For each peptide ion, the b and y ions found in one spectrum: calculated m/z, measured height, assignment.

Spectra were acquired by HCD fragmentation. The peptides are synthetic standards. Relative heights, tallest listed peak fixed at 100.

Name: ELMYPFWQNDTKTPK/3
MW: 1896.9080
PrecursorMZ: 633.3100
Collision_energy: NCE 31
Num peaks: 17
147.113 34 y1
243.134 22 b2
244.166 26 y2
287.682 2 y5^2
345.213 10 y3
374.174 5 b3
473.308 2 y4
559.285 7 y9^2
574.356 5 y5
681.346 100 y11^2
689.383 4 y6
762.878 21 y12^2
803.426 11 y7
931.484 8 y8
1117.564 13 y9
1264.632 4 y10
1361.685 3 y11

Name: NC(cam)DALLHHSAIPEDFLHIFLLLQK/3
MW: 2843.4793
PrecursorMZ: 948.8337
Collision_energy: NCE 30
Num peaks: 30
147.113 48 y1
275.081 25 b2
275.171 26 y2
388.255 32 y3
390.108 15 b3
461.145 13 b4
501.340 15 y4
506.321 32 y8^2
524.735 30 b9^2
560.254 77 b10^2
614.424 11 y5
616.796 51 b11^2
761.492 39 y6
787.357 34 b14^2
806.958 100 y13^2
824.372 24 b7
860.891 15 b15^2
874.576 40 y7
917.433 30 b16^2
961.431 25 b8
985.963 58 b17^2
1011.635 65 y8
1042.505 34 b18^2
1116.039 40 b19^2
1119.500 30 b10
1172.581 44 b20^2
1229.123 32 b21^2
1232.584 93 b11
1285.710 28 y22^2
1612.910 38 y13

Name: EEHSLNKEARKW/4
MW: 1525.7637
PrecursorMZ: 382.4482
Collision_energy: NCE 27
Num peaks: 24
205.097 8 y1
259.092 2 b2
273.161 5 y6^3
280.669 95 y4^2
311.175 9 y7^3
333.192 3 y2
345.190 22 y5^2
348.870 6 y8^3
377.880 59 y9^3
396.151 6 b3
398.867 7 b10^3
409.238 66 y6^2
423.567 59 y10^3
441.565 100 b11^3
466.259 51 y7^2
466.581 13 y11^3
483.183 4 b4
489.293 2 y3
522.801 6 y8^2
560.330 23 y4
566.317 14 y9^2
597.797 5 b10^2
689.373 33 y5
817.468 4 y6